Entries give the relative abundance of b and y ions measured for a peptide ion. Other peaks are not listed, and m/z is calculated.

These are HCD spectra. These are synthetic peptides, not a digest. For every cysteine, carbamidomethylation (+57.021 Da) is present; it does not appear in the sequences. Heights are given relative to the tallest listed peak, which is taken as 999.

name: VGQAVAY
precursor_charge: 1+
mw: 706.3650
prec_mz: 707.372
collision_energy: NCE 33
m/z  intensité  attribution
157.097  20  b2
182.081  150  y1
253.118  90  y2
285.156  759  b3
352.187  40  y3
356.193  999  b4
455.261  250  b5
526.298  60  b6
//

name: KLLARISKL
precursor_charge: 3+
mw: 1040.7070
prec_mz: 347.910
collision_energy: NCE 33
m/z  intensité  attribution
132.102  300  y1
242.186  40  b2
260.197  80  y2
291.708  10  b5^2+
344.229  100  y6^2+
347.229  60  y3
355.270  10  b3
391.766  90  b7^2+
400.771  210  y7^2+
457.313  60  y8^2+
460.313  20  y4
582.409  10  b5
616.414  70  y5
687.451  999  y6
782.525  400  b7
800.535  749  y7
//

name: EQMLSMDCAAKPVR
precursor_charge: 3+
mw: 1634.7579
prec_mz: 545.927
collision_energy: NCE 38
m/z  intensité  attribution
175.119  340  y1
250.171  10  y4^2+
258.108  370  b2
274.187  40  y2
321.208  50  y6^2+
371.240  999  y3
389.149  40  b3
401.224  420  y7^2+
458.737  450  y8^2+
499.335  410  y4
524.257  350  y9^2+
567.773  809  y10^2+
570.372  649  y5
624.315  200  y11^2+
641.409  549  y6
689.836  40  y12^2+
801.440  529  y7
916.467  709  y8
1047.507  190  y9
1134.539  340  y10
1247.624  30  y11
//

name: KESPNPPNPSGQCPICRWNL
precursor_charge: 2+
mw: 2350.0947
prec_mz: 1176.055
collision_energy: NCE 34
m/z  intensité  attribution
258.145  50  b2
345.177  100  b3
442.230  30  b4
556.273  280  b5
588.325  50  y4
653.325  60  b6
744.348  60  y12^2+
748.356  80  y5
750.378  20  b7
801.369  30  y13^2+
802.380  10  b15^2+
849.896  40  y14^2+
864.421  120  b8
898.422  999  y15^2+
958.493  150  y7
960.446  30  b17^2+
961.474  10  b9
1003.970  40  y17^2+
1047.486  20  y18^2+
1053.486  10  b18^2+
1110.507  30  b19^2+
1118.523  70  y8
1246.582  10  y9
1303.603  40  y10
1390.635  10  y11
1487.688  100  y12
//

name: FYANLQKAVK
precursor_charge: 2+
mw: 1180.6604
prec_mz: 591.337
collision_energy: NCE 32
m/z  intensité  attribution
147.113  360  y1
246.181  90  y2
311.139  410  b2
317.218  110  y3
382.176  60  b3
400.753  50  y7^2+
436.272  160  y8^2+
445.313  130  y4
496.219  30  b4
517.803  270  y9^2+
573.372  140  y5
686.456  190  y6
737.362  20  b6
800.499  340  y7
871.536  999  y8
936.494  130  b8
1034.599  120  y9
1035.562  130  b9
//

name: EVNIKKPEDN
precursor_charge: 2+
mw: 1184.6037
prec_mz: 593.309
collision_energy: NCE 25
m/z  intensité  attribution
133.061  60  y1
229.118  210  b2
248.088  100  y2
343.161  460  b3
422.232  50  y7^2+
456.245  170  b4
469.769  40  b8^2+
474.183  300  y4
479.254  999  y8^2+
527.282  739  b9^2+
528.788  380  y9^2+
602.278  420  y5
712.435  150  b6
730.373  699  y6
843.457  250  y7
938.531  70  b8
957.500  460  y8
1053.557  50  b9
//

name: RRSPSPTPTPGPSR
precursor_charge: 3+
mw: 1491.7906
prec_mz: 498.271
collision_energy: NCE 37
m/z  intensité  attribution
157.108  60  b2^2+
175.119  240  y1
200.624  80  b3^2+
249.151  10  b4^2+
257.143  200  y5^2+
292.667  190  b5^2+
307.666  20  y6^2+
313.210  20  b2
341.193  50  b6^2+
356.193  90  y7^2+
359.204  60  y3
391.717  210  b7^2+
416.225  140  y4
440.243  40  b8^2+
490.767  260  b9^2+
513.278  999  y5
567.804  310  b11^2+
584.326  20  b5
614.326  140  y6
616.331  20  b12^2+
659.847  70  b13^2+
668.852  60  y13^2+
681.379  10  b6
711.378  749  y7
812.426  80  y8
909.479  110  y9
996.511  20  y10
1093.564  40  y11
1180.596  20  y12
//

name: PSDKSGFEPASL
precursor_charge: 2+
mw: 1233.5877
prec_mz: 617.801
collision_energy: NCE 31
m/z  intensité  attribution
132.102  200  y1
185.092  140  b2
219.134  899  y2
290.171  70  y3
300.119  140  b3
387.224  879  y4
424.693  130  b8^2+
428.214  200  b4
473.219  649  b9^2+
508.738  559  b10^2+
515.246  80  b5
516.266  80  y5
552.254  360  b11^2+
572.267  60  b6
719.336  190  b7
720.356  70  y7
848.378  999  b8
1016.468  320  b10
1050.510  70  y10
1103.500  50  b11
1137.542  150  y11
//

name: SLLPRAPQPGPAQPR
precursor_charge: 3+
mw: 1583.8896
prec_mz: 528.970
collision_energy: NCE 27
m/z  intensité  attribution
201.123  300  b2
272.172  30  y2
284.664  50  y5^2+
314.207  80  b3
361.701  250  y7^2+
568.320  130  y5
625.342  60  y6
636.352  999  y12^2+
692.894  390  y13^2+
722.394  320  y7
863.510  140  b8
//

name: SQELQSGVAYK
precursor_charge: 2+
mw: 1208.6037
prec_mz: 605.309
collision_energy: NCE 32
m/z  intensité  attribution
147.113  140  y1
216.098  999  b2
310.176  180  y2
345.140  539  b3
381.213  300  y3
458.225  80  b4
480.282  40  y4
537.303  170  y5
624.335  500  y6
752.394  390  y7
829.405  10  b8
865.478  460  y8
994.520  739  y9
//

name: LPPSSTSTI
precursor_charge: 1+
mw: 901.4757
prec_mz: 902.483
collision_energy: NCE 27
m/z  intensité  attribution
211.144  210  b2
308.197  30  b3
395.229  60  b4
482.261  50  b5
583.309  90  b6
670.341  110  b7
692.346  220  y7
771.388  190  b8
789.399  999  y8
//

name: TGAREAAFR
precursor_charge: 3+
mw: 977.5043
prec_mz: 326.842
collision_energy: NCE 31
m/z  intensité  attribution
159.076  30  b2
175.119  180  y1
322.187  80  y2
375.206  30  y6^2+
386.215  30  b4
393.224  90  y3
410.725  200  y7^2+
439.236  999  y8^2+
464.262  100  y4
593.304  100  y5
//

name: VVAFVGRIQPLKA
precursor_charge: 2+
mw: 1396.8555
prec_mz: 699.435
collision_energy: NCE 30
m/z  intensité  attribution
199.144  529  b2
218.150  539  y2
270.181  480  b3
335.218  40  y6^2+
417.250  200  b4
428.287  549  y4
485.795  180  b9^2+
534.322  160  b10^2+
564.848  140  y10^2+
600.367  380  y11^2+
649.901  160  y12^2+
729.441  60  b7
842.525  130  b8
882.552  280  y8
970.583  999  b9
981.620  280  y9
1128.689  130  y10
1180.720  759  b11
1199.726  539  y11
//

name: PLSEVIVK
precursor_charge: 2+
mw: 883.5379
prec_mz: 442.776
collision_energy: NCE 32
m/z  intensité  attribution
147.113  470  y1
211.144  230  b2
246.181  460  y2
298.176  160  b3
359.265  190  y3
427.219  210  b4
526.287  400  b5
639.371  210  b6
674.408  999  y6
787.492  559  y7
//